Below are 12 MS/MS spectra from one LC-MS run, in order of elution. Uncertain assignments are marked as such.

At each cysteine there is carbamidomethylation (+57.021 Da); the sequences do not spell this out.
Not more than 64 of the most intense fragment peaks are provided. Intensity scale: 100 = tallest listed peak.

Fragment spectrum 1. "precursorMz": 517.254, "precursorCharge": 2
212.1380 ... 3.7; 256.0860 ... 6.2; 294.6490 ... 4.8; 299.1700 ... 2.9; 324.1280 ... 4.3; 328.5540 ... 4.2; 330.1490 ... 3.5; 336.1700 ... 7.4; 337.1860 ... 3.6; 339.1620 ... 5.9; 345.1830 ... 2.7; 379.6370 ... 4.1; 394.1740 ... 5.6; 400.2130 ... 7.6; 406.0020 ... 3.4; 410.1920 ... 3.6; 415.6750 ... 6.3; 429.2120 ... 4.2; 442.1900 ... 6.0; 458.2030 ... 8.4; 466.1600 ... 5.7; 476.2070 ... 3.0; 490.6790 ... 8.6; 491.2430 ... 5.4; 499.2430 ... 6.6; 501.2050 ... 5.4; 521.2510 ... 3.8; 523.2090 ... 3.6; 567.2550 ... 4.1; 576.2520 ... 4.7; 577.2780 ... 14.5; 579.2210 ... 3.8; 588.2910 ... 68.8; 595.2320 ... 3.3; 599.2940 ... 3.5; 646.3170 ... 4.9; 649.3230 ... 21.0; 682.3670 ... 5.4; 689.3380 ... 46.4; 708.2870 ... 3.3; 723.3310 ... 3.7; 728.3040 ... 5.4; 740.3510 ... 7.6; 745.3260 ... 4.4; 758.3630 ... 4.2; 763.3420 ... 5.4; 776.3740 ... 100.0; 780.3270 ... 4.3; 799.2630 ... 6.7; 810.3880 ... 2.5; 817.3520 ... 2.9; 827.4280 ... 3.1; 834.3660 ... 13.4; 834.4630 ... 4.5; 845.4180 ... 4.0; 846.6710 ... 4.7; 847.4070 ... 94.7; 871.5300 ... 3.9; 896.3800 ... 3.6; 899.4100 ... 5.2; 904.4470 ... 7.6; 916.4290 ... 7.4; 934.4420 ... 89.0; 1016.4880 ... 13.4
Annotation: no assignments
Best candidate: no confident match
Precursor neutral mass: 1032.493 Da

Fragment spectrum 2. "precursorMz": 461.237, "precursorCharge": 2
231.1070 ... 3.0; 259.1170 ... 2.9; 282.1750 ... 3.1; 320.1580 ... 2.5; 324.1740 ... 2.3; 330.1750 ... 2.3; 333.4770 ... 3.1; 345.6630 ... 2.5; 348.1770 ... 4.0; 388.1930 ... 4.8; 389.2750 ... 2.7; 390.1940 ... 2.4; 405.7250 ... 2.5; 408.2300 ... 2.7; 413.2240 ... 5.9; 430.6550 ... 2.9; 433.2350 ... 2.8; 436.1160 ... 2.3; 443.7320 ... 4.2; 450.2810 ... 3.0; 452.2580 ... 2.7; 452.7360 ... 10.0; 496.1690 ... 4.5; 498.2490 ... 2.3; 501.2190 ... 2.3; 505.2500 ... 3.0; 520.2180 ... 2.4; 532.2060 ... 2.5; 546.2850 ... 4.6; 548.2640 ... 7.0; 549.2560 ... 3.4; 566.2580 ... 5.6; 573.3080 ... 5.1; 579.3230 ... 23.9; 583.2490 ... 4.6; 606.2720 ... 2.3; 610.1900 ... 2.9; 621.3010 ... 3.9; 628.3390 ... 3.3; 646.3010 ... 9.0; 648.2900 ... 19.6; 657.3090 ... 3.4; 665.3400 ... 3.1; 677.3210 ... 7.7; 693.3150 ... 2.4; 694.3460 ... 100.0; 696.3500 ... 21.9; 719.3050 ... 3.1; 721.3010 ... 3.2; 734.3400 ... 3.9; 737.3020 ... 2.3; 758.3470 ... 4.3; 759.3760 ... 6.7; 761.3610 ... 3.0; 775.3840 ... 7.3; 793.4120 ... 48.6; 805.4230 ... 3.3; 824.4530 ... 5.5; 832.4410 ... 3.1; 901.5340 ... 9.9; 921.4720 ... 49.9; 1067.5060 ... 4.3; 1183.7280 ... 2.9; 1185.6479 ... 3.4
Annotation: 388.1930 b7^2+; 450.2810 y3; 452.7360 precursor-NH3^2+; 579.3230 y4; 677.3210 y5-NH3; 694.3460 y5; 758.3470 b7-NH3; 775.3840 b7; 793.4120 y6; 921.4720 precursor
Best candidate: GAVDEFRK
P(correct): 80%
Competing matches: something else [20%]
Precursor neutral mass: 920.459 Da

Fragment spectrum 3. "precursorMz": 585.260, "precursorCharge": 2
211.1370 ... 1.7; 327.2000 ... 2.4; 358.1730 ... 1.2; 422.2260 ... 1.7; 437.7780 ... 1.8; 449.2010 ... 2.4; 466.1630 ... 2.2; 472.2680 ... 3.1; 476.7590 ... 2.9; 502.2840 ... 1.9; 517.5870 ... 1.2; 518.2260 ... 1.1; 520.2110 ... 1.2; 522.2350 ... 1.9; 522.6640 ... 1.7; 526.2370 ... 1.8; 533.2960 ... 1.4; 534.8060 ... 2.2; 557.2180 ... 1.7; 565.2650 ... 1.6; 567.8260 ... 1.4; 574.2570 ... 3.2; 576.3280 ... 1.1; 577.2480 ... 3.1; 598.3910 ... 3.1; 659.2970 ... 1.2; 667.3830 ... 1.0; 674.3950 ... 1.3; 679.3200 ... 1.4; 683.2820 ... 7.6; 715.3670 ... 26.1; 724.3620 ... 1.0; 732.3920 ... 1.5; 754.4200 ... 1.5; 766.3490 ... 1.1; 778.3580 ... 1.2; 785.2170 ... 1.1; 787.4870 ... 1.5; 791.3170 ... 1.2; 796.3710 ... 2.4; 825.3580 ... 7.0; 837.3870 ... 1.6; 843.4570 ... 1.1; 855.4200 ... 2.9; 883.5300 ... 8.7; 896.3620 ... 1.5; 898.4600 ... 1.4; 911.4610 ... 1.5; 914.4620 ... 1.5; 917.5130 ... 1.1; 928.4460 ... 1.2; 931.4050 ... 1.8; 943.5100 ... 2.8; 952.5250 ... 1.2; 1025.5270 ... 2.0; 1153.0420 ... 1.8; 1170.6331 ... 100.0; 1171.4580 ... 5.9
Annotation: no assignments
Best candidate: none found
Precursor neutral mass: 1168.505 Da

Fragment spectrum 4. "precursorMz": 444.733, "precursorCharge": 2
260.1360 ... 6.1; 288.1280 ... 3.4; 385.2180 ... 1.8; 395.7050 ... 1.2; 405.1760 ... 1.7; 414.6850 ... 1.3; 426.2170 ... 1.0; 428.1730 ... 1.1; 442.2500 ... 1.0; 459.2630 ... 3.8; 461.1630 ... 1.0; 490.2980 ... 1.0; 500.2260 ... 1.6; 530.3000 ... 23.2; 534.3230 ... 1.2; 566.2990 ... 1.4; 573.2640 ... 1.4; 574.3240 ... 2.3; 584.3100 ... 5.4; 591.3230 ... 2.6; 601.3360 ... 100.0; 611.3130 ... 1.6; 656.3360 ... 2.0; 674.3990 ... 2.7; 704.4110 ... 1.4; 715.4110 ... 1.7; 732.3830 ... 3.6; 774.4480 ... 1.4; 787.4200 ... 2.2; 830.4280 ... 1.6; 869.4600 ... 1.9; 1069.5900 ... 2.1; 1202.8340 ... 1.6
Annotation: 260.1360 a2; 385.2180 y3-NH3; 459.2630 y4; 530.3000 y5; 584.3100 y6-NH3; 601.3360 y6; 787.4200 y7
Best candidate: TWAAGNIR
P(correct): 85%
Competing matches: something else [15%]
Calculated monoisotopic mass: 887.4613 Da | Protein: Glycosyltransferase 2-like domain-containing protein (PDIGIT_LOCUS10895, A0A9W4UKR9) | Location: 559-566 | Species: Periconia digitata | Precursor neutral mass: 887.451 Da

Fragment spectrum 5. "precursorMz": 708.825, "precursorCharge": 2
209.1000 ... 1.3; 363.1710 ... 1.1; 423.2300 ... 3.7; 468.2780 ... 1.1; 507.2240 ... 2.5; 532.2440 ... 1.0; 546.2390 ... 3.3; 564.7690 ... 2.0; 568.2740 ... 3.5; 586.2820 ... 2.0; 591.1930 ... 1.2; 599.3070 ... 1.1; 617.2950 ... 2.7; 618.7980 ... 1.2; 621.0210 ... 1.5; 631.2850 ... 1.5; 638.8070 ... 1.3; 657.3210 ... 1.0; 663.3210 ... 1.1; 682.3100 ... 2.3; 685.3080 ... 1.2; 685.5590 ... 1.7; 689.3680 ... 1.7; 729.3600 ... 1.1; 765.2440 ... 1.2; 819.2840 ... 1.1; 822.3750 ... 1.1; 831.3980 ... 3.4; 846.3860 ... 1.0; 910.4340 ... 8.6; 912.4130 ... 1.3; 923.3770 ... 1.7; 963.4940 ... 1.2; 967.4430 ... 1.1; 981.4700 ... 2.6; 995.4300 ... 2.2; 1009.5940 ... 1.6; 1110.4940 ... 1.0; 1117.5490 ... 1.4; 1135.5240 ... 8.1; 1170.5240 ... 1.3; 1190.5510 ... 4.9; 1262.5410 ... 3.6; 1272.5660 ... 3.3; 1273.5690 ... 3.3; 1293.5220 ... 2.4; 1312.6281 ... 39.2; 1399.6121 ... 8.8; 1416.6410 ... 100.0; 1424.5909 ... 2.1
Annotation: no assignments
Best candidate: unassigned
Precursor neutral mass: 1415.635 Da

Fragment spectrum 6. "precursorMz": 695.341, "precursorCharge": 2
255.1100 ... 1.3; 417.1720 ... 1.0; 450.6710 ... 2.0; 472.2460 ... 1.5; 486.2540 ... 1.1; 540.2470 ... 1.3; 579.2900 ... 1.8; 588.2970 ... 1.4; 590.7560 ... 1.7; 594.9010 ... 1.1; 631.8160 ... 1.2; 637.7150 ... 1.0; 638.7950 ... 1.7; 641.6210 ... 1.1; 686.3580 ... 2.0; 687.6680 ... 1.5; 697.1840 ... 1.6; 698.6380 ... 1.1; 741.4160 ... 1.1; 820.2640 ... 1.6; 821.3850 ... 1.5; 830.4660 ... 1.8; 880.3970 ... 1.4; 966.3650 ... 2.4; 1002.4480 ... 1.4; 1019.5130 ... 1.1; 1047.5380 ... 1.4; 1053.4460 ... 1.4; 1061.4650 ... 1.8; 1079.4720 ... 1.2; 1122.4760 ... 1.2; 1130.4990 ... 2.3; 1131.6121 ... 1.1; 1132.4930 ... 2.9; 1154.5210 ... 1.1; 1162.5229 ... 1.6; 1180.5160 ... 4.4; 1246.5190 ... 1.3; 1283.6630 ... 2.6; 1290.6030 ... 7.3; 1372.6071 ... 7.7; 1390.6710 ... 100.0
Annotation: 486.2540 y4-H2O; 579.2900 y10-H2O^2+; 588.2970 y10^2+; 741.4160 y6-H2O; 830.4660 y7; 1130.4990 b10; 1290.6030 y11
Best candidate: VDEDTAVRDELK
P(correct): 70%
Competing matches: something else [30%]
Precursor neutral mass: 1388.667 Da

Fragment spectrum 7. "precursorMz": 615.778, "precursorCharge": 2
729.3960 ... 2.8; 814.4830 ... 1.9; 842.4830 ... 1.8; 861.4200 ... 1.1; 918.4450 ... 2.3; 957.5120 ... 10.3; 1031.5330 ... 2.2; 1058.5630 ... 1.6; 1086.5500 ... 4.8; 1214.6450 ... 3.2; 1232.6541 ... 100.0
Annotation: no assignments
Best candidate: unidentified
Precursor neutral mass: 1229.541 Da

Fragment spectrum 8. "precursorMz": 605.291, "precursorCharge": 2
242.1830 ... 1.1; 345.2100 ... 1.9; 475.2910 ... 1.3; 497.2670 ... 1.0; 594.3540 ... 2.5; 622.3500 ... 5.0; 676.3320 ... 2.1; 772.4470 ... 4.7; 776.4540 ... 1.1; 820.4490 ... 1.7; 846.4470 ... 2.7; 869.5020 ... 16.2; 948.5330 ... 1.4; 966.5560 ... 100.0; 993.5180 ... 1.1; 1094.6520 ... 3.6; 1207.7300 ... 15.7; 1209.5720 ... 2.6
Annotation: no assignments
Best candidate: no peptide assigned
Precursor neutral mass: 1208.567 Da

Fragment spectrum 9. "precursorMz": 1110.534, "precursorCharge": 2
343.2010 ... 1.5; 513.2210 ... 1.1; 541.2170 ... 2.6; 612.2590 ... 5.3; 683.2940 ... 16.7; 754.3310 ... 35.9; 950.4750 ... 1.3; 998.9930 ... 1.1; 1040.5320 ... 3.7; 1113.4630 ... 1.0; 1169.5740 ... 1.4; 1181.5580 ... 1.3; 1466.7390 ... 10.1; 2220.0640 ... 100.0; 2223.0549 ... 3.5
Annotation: 683.2940 b6; 754.3310 b7; 950.4750 y9-H2O; 1181.5580 b11; 1466.7390 y14; 2220.0640 precursor
Best candidate: MGEDLHALWGAAVAGKHDEGR
P(correct): 55%
Competing matches: something else [45%]
Precursor neutral mass: 2219.053 Da

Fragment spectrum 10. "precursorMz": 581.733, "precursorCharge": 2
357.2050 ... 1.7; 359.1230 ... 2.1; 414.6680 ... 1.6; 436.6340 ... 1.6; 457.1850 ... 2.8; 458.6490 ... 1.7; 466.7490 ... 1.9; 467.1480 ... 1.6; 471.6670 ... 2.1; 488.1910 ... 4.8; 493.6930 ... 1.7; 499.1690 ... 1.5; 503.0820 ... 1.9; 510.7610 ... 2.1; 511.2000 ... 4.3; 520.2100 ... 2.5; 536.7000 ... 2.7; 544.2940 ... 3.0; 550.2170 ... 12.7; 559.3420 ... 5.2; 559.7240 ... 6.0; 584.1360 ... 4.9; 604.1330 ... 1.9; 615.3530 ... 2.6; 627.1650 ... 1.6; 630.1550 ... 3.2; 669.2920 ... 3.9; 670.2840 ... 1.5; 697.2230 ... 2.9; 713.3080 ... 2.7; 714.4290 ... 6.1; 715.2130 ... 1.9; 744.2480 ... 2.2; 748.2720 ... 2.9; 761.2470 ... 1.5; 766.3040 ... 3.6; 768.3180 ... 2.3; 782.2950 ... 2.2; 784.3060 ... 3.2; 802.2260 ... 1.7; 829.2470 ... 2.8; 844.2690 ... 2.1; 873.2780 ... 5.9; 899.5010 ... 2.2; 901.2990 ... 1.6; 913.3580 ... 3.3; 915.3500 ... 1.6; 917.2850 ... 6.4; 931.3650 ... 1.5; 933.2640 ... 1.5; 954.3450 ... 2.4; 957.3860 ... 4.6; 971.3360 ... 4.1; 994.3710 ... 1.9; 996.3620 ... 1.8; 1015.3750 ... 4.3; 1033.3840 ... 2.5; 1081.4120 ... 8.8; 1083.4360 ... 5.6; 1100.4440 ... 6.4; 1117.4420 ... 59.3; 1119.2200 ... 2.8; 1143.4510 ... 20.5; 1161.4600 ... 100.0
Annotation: no assignments
Best candidate: no reliable match
Precursor neutral mass: 1161.451 Da

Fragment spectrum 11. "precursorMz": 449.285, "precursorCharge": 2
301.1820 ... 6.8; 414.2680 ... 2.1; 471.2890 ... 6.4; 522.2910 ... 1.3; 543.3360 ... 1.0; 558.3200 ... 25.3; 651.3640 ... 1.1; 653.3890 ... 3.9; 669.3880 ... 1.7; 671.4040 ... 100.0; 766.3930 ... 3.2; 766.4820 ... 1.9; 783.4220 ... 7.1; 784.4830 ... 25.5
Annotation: 301.1820 y3; 471.2890 y5; 653.3890 y7-H2O; 671.4040 y7; 766.4820 y8-H2O; 784.4830 y8
Best candidate: ILSIAVPGK
P(correct): 90%
Calculated monoisotopic mass: 896.5695 Da | Protein: chitinase (PDIGIT_LOCUS13994, A0A9W4US25) | Location: 167-175 | Species: Periconia digitata | Precursor neutral mass: 896.555 Da

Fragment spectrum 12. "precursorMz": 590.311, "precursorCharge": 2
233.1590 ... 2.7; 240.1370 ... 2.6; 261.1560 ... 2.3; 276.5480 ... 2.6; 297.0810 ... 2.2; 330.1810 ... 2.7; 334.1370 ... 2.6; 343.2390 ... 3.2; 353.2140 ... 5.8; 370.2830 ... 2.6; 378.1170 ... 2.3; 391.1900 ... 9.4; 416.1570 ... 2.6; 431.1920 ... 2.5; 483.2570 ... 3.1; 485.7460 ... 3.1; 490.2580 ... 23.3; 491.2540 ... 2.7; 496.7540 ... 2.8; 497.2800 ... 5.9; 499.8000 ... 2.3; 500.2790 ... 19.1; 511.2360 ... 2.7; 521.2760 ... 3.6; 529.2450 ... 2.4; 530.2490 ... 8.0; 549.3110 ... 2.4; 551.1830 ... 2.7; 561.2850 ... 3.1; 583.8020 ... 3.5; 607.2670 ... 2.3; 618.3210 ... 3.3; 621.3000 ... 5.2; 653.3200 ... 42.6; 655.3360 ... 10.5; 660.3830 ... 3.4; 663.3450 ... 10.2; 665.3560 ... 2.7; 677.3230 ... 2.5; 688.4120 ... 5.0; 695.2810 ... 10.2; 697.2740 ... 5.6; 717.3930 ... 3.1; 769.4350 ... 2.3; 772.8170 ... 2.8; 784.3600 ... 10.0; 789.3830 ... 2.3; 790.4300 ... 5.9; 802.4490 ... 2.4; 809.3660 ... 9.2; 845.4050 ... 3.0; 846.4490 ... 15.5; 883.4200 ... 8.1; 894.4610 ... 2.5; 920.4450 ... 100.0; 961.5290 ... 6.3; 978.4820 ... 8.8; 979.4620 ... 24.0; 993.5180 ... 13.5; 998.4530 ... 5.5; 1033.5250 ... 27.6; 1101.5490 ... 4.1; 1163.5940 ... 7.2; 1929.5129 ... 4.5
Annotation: 334.1370 internal-FGE; 391.1900 b4; 607.2670 b6; 660.3830 y6; 846.4490 y8; 920.4450 b9; 993.5180 y9; 1033.5250 b10
Best candidate: SVFGESLEALK
P(correct): 75%
Competing matches: something else [25%]
Precursor neutral mass: 1178.607 Da

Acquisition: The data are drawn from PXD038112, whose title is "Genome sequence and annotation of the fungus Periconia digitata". The origin of the sample is Periconia digitata. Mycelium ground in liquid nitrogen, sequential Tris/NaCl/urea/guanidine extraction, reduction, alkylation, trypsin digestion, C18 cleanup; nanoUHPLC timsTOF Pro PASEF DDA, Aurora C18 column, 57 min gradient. Experimental condition: strain: Y3 (CNCM I-4278); material: mycelium. The peptides come from proteins digested with trypsin. Spectra from timsTOF Pro.